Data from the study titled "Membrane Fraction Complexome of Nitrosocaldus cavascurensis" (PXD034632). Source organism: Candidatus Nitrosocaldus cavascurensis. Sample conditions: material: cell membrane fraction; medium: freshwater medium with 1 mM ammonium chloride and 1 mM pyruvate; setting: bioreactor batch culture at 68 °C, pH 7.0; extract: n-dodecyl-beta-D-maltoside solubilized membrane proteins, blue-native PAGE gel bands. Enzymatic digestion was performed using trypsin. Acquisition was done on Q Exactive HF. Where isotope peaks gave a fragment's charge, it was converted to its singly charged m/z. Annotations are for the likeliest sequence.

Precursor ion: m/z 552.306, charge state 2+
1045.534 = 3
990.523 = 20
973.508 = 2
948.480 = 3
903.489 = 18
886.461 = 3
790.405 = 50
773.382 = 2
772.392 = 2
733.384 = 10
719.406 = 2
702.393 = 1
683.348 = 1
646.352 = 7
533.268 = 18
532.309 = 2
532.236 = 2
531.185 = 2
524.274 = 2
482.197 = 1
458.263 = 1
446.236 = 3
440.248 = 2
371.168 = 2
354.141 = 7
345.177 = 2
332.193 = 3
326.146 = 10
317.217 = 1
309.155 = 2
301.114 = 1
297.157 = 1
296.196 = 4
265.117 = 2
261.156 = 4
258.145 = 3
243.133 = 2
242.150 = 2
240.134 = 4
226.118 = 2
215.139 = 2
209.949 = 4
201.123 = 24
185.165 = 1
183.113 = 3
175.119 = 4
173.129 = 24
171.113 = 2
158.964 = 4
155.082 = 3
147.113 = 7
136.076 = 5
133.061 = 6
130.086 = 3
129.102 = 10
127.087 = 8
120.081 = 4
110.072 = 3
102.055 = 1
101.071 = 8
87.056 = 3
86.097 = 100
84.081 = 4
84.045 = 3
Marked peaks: 147.113 y1 +K, 261.156 y2 +N, 332.193 y3 +A, 446.236 y4 +N, 533.268 y5 +S, 646.352 y6 +I, 733.384 y7 +S, 790.405 y8 +G, 903.489 y9 +I, 990.523 y10 +S, 201.123 b2 +IS, 458.263 b5 +IGS, 129.102 y1-H2O, 130.086 y1-NH3, 772.392 y8-H2O, 773.382 y8-NH3, 886.461 y9-NH3, 183.113 b2-H2O, 296.196 b3-H2O, 440.248 b5-H2O, 173.129 a2, 171.113 int IG, 240.134 int SIG-H2O, 258.145 int SIG, 345.177 int SIGS, 84.081 Imm-K-NH3, 86.097 Imm-L/I, 87.056 Imm-N
Top candidate: ISIGSISNANK
ID confidence: secure
Formula: C46H82N14O17; Monoisotopic mass: 1102.5982 Da; Backbone bonds with an ion: 10 of 10; Taxon: Candidatus Nitrosocaldus; Precursor neutral mass: 1102.597 Da